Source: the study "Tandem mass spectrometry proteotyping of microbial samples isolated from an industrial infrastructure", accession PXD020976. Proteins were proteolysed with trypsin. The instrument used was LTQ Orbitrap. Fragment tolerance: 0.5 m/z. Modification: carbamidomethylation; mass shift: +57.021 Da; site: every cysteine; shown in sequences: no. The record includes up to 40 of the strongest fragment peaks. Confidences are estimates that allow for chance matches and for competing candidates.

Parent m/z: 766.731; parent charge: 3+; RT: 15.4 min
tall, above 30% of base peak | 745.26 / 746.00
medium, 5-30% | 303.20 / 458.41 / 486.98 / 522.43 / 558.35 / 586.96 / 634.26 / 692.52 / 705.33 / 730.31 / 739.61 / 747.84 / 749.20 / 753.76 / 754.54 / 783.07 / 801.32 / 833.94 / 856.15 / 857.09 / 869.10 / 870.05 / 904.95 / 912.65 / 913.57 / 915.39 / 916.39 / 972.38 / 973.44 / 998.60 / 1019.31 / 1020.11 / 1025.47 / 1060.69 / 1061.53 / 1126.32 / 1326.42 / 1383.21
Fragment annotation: y2 +KR = 303.20, y5 +SDE = 634.26, y6 +A = 705.33, y8 +PI = 915.39, y8++ = 458.41, y9 +G = 972.38, y9++ = 486.98, y10++ +A = 522.43, y11++ +E = 586.96, y14++ +PID = 749.20, y16++ +GR = 856.15, y17++ +L = 912.65, y19++ +DV = 1019.31, b13++ = 692.52, b19++ = 998.60, y10-H2O = 1025.47, y8 isotope = 916.39, y9 isotope = 973.44
Possible identities:
1. IM[Oxidation]DVLGRPIDEAGPIASDEKR - very high
Molecular formula: C97H164N28O34S
Calculated monoisotopic mass: 2297.1685 Da
Matched intensity: 43%
Bond coverage: 11 of 20
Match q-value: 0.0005
Order not fixed by the main ion series: I1-M2, D3-V4, G6-R7, P8-D10, P14-I15, S17-E19, K20-R21